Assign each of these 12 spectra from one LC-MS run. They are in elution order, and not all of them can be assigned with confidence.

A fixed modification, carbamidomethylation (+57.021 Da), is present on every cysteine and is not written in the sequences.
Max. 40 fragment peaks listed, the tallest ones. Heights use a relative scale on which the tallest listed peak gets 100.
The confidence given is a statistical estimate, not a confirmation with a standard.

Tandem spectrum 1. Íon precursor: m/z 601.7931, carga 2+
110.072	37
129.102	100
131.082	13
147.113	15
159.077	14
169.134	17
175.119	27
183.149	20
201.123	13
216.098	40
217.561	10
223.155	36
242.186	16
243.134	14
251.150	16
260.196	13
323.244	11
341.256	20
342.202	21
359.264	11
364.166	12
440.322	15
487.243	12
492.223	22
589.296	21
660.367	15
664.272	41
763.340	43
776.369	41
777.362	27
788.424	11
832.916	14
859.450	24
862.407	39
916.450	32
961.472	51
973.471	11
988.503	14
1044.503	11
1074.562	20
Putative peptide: SAGAGGGGVGDLER 75%
Precursor neutral mass: 1201.572 Da
Identified fragments: b3 (216.098), y10 (916.450), y1 (175.119), y5 (589.296), b2 (159.077), a2 (131.082), y12 (1044.503)

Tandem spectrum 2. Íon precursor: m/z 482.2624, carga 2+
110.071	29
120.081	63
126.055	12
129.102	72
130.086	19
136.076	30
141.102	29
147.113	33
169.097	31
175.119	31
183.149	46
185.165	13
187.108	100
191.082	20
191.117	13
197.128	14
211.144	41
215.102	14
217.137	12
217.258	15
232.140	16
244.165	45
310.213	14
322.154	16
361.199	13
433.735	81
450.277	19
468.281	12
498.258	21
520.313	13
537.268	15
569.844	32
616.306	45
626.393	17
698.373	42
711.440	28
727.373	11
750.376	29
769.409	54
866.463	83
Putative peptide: PPASIHWR 99%
Modifications: none
Monoisotopic mass: 962.5086 Da
Error: +1.7 ppm
Bond coverage: 6 of 7
Protein match: Neural cell adhesion molecule 2 (NCAM2, O15394)
Species: Homo sapiens
Precursor neutral mass: 962.510 Da
Identified fragments: y7 (866.463), y7^2 (433.735), y6 (769.409), y5 (698.373), y1 (175.119), imm H (110.071), y3 (498.258), y2 (361.199)

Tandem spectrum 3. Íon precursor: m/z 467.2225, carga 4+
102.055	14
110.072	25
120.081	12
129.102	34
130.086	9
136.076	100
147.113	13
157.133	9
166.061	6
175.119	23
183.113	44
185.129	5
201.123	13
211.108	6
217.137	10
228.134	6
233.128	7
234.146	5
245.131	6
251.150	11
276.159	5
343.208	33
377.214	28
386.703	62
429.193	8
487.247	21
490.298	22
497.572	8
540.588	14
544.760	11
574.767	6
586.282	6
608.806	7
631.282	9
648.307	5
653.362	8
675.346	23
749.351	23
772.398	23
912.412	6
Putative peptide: EVEEYKN[Deamidated]FRPDDPAR 90%
Modifications: deamidation on N7
Monoisotopic mass: 1864.8592 Da
Error: +0.9 ppm
Bond coverage: 5 of 14
Protein match: Dynamin-1 (DNM1, Q05193)
Species: Homo sapiens
Precursor neutral mass: 1864.861 Da
Identified fragments: imm Y (136.076), y3 (343.208), y1 (175.119), y8^2 (487.247), a1 (102.055), a2 (201.123), imm F (120.081), y9^2 (544.760), y10^2 (608.806), b2-H2O (211.108)

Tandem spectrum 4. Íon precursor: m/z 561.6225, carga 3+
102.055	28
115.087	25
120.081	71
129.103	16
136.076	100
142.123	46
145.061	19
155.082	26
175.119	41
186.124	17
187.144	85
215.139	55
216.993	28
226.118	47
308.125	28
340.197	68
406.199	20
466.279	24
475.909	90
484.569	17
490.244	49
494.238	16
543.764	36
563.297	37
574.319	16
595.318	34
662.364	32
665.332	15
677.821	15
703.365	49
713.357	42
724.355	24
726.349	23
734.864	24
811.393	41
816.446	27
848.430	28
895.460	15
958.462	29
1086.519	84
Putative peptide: ITPGARGAFSEEYKR selected as M+1 90%
Modifications: none
Monoisotopic mass: 1680.8584 Da
Bond coverage: 8 of 14
Protein match: 2',3'-cyclic-nucleotide 3'-phosphodiesterase (CNP, P09543)
Species: Homo sapiens
Precursor neutral mass: 1681.846 Da (M+1 peak)
Identified fragments: imm Y (136.076), a2 (187.144), y9 (1086.519), imm F (120.081), b2 (215.139), int PGA (226.118), y1 (175.119), y6 (811.393), y9^2 (543.764), y4 (595.318), y7 (958.462), imm E (102.055), int PG (155.082), y3 (466.279), y5 (724.355), y6^2 (406.199)

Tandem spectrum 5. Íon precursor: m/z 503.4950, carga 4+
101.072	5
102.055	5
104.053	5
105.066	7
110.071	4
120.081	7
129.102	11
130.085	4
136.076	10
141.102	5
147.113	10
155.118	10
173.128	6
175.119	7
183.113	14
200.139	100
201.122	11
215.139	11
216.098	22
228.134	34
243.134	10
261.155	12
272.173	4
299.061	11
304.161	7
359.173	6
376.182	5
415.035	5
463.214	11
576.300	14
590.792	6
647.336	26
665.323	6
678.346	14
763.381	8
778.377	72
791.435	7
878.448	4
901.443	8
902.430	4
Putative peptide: VTELECVSSQAN[Deamidated]AVHTHK 50%
Precursor neutral mass: 2009.951 Da
Identified fragments: b2-H2O (183.113), y1-H2O (129.102), b2 (201.122), y1 (147.113), y11^2 (590.792), a2 (173.128), imm E (102.055), imm Q (101.072), y8 (878.448), y1-NH3 (130.085), imm H (110.071)

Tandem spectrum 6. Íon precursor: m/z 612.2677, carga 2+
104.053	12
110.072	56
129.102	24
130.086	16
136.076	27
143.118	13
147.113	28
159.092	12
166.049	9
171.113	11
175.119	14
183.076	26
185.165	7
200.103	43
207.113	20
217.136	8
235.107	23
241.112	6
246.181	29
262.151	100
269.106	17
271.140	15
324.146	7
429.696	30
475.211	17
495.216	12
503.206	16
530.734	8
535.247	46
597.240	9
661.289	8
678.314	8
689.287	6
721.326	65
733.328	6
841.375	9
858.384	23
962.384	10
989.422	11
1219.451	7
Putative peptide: YAMHWGTDSR 99%
Modifications: none
Monoisotopic mass: 1222.5189 Da
Error: +1.6 ppm
Bond coverage: 7 of 9
Precursor neutral mass: 1222.521 Da
Identified fragments: y2 (262.151), y6 (721.326), imm H (110.072), y5 (535.247), y7^2 (429.696), imm Y (136.076), b2 (235.107), y7 (858.384), a2 (207.113), int MH (269.106), a4 (475.211), b4 (503.206), y1 (175.119), y8^2 (495.216), imm M (104.053), imm W (159.092), y8 (989.422), b8 (962.384), a5 (661.289), y9^2 (530.734), int HW (324.146), int MH-CO (241.112), b5 (689.287)

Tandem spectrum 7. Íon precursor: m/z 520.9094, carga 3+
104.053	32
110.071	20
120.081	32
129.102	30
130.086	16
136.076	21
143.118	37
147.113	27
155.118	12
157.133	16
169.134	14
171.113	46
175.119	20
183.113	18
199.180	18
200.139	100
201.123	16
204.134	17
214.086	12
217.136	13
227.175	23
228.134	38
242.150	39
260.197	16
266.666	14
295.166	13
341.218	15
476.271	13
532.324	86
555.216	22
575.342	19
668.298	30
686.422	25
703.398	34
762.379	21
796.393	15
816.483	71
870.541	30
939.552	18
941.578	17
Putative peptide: TNHSN[Deamidated]IMDDPFIR 45% or TN[Deamidated]HSNIMDDPFIR 30%
Positional isomers that this scan does not fully resolve.
Precursor neutral mass: 1559.706 Da
Identified fragments, taking the likeliest candidate: y4 (532.324), imm F (120.081), imm M (104.053), b6 (668.298), b5 (555.216), y6 (762.379), imm H (110.071), y1 (175.119), y4^2 (266.666)

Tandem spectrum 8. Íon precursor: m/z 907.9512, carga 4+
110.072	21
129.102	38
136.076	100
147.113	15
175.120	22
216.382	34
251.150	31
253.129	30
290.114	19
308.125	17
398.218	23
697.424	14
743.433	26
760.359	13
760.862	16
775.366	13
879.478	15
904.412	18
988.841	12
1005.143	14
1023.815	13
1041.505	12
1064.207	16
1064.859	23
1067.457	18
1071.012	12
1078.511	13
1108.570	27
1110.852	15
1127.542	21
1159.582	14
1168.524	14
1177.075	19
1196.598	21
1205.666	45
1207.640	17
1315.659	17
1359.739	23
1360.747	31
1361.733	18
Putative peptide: GSYMEVEDN[Deamidated]RSQVETDDLILKPGVVHVIDVDR 45%
Precursor neutral mass: 3627.776 Da
Identified fragments: imm Y (136.076), y11 (1205.666), y24^2 (1359.739), y1 (175.120), imm H (110.072), b3-H2O (290.114), b3 (308.125), y28^3 (1064.207)

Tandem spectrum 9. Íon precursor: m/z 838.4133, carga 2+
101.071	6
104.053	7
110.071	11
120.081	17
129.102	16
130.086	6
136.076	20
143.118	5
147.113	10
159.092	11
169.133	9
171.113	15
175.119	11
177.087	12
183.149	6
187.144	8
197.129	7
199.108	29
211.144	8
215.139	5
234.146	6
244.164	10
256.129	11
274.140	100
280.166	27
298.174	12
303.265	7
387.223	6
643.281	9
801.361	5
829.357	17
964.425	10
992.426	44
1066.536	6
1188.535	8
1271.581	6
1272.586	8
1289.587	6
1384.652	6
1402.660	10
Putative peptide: HFTEQWYPVTLPTG 99%
Modifications: none
Monoisotopic mass: 1674.8042 Da
Error: +4.7 ppm
Bond coverage: 7 of 13
Protein match: Ras/Rap GTPase-activating protein SynGAP (SYNGAP1, Q96PV0)
Species: Homo sapiens
Precursor neutral mass: 1674.812 Da
Identified fragments: y3 (274.140), b7 (992.426), int PT (199.108), int PVT-H2O (280.166), imm Y (136.076), imm F (120.081), b6 (829.357), int PT-CO (171.113), int PVT (298.174), y2 (177.087), y3-H2O (256.129), imm H (110.071), imm W (159.092), b11 (1402.660), a7 (964.425), b5 (643.281), int PV-CO (169.133), b9 (1188.535), b10-NH3 (1272.586), int LP (211.144), int TL-CO (187.144), int PV (197.129), b11-H2O (1384.652), y4 (387.223), b10-H2O (1271.581), b10 (1289.587), int LP-CO (183.149), imm Q (101.071), int TL (215.139), a6 (801.361)

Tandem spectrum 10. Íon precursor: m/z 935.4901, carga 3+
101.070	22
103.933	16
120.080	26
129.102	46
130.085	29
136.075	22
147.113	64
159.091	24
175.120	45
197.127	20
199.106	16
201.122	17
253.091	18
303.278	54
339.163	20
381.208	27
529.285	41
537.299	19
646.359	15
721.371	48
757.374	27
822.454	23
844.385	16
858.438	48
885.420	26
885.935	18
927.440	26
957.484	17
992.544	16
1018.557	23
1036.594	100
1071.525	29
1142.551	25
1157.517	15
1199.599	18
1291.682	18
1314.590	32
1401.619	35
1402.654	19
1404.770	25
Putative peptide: VSWRPPVLTPTGLSNGANVTGYGVYAK 90%
Modifications: none
Monoisotopic mass: 2803.4657 Da
Error: -6.1 ppm
Bond coverage: 13 of 26
Protein match: RIMS-binding protein 2 (RIMBP2, O15034)
Species: Homo sapiens
Precursor neutral mass: 2803.448 Da
Identified fragments: b9 (1036.594), y1 (147.113), y8 (858.438), y1-H2O (129.102), b4 (529.285), y10 (1071.525), y1-NH3 (130.085), y3 (381.208), y7 (757.374), b13 (1404.770), imm W (159.091), b7 (822.454), imm Y (136.075), int PV (197.127), y5 (537.299), y12 (1199.599), y2-NH3 (201.122), y9 (957.484), int TP (199.106), b12^2 (646.359)

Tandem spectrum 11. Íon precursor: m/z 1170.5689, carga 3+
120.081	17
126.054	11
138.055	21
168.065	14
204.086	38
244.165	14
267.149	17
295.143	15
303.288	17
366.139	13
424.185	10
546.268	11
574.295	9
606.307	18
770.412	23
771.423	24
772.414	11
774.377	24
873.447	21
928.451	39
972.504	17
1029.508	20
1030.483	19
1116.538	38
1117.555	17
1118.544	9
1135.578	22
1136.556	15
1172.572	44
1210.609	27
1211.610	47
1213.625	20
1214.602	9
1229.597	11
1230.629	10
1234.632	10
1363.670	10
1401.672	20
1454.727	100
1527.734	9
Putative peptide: LPSGSDHVMLKSLDWN[Deamidated]AEYEVYVVAENQQGK selected as M+2 35% or LPSGSDHVMLKSLDWNAEYEVYVVAENQQGK selected as M+3 25%
The 1 Da shift has two readings: isotope or deamidation.
Precursor neutral mass: 3508.685 Da (M+2 peak)
Identified fragments, taking the likeliest candidate: y7 (774.377), y10 (1135.578), y8 (873.447), y9 (972.504), y10-H2O (1117.555), y11 (1234.632), y12 (1363.670), y10-NH3 (1118.544), y5 (574.295)

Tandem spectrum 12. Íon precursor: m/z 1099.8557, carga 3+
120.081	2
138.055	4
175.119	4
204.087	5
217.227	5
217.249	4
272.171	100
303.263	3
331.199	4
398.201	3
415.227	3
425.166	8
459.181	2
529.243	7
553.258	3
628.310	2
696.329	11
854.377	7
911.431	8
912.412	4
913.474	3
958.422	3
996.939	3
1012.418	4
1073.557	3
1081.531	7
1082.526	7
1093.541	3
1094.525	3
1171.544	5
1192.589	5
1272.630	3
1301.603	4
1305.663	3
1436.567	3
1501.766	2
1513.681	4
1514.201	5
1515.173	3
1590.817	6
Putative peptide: AGSENPSISLHVIGLN[Deamidated]GPTHDLEMMPPDDPR 90%
Modifications: deamidation on N16
Monoisotopic mass: 3296.5442 Da
Error: +0.3 ppm
Bond coverage: 10 of 30
Protein match: A-type potassium channel modulatory protein DPP6 (DPP6, P42658)
Species: Homo sapiens
Precursor neutral mass: 3296.545 Da
Identified fragments: y2 (272.171), y6 (696.329), int PPDD (425.166), y15^2 (854.377), b16 (1590.817), y21^2 (1171.544), b12 (1192.589), y1 (175.119), b29^2 (1513.681), b25^2 (1301.603), b13 (1305.663), b11 (1093.541), y20-NH3^2 (1094.525), y8 (958.422), y18^2 (996.939), b5 (459.181)

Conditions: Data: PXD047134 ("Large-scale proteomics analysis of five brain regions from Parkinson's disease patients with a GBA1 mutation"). Sample from Homo sapiens. The peptides come from proteins digested with trypsin. Data were collected with HCD fragmentation on Q Exactive HF.